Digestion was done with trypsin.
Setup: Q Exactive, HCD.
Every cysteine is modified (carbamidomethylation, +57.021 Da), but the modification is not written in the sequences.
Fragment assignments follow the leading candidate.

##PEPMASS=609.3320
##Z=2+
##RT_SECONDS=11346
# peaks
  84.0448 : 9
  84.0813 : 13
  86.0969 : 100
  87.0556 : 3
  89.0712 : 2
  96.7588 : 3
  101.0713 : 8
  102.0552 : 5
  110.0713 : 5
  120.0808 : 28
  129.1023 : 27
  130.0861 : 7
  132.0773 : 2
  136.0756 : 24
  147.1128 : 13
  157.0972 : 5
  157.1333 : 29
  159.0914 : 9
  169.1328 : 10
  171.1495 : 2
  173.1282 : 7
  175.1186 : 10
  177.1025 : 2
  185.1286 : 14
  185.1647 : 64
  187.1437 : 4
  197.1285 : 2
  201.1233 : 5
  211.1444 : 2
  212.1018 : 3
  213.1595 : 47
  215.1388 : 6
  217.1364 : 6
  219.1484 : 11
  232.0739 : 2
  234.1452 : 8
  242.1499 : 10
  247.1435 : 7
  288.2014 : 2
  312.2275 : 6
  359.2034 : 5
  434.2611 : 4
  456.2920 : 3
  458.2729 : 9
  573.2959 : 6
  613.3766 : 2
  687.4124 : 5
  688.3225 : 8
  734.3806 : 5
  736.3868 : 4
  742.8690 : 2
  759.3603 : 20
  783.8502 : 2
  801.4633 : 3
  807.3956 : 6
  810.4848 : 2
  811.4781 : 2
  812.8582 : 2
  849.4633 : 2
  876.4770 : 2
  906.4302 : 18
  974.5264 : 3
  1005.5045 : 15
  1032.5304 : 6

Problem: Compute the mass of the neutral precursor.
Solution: Neutral mass = 2 × (m/z − 1.00728) = 1216.649 Da.

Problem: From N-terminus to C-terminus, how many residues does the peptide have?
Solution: It contains 11 residues.

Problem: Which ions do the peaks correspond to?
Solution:
86.0969,imm(L/I)
120.0808,imm(F)
175.1186,y1
185.1647,a2
213.1595,b2
219.1484,internal VF-CO
247.1435,internal VF
312.2275,b3
359.2034,y3
458.2729,y4
573.2959,y5
688.3225,y6
759.3603,y7
906.4302,y8
1005.5045,y9

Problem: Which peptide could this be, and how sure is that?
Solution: LVVFADDVSPR
Conf.: 99%

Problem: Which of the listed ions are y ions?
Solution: y1, y3, y4, y5, y6, y7, y8 and y9.

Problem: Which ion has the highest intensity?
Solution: At m/z 86.0969: imm(L/I), corresponding to the immonium ion of leucine or isoleucine.

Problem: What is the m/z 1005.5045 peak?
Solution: m/z 1005.5045 is labelled y9, which refers to the last 9 residues (VFADDVSPR), charge 1+.

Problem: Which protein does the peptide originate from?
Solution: Splicing factor 3B subunit 3 (TRIADDRAFT_49802, B3RJF1, Trichoplax adhaerens), residues 1012 to 1022.